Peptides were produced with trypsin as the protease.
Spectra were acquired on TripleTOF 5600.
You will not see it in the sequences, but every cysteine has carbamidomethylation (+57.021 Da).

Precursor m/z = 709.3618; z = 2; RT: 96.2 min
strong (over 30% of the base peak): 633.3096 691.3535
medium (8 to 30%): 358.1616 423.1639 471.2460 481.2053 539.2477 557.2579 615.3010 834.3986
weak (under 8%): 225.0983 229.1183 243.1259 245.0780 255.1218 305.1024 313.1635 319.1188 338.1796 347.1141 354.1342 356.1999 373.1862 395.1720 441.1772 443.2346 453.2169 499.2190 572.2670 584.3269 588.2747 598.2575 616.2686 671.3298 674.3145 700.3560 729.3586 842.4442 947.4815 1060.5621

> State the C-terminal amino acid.
Serine (S).

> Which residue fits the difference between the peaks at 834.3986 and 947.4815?
The step is 113.0829; leucine or isoleucine (L/I) has residue mass 113.0841 and matches it.

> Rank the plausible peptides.
  LDELIYVESHLS: 99%

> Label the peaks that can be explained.
356.1999,y3
572.2670,y5
671.3298,y6
834.3986,y7
947.4815,y8
1060.5621,y9
229.1183,b2
358.1616,b3
471.2460,b4
584.3269,b5
338.1796,y3-H2O
700.3560,precursor-H2O++

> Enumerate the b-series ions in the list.
b2, b3, b4 and b5.

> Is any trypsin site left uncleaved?
No site was missed.

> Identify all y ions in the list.
y3, y5, y6, y7, y8 and y9.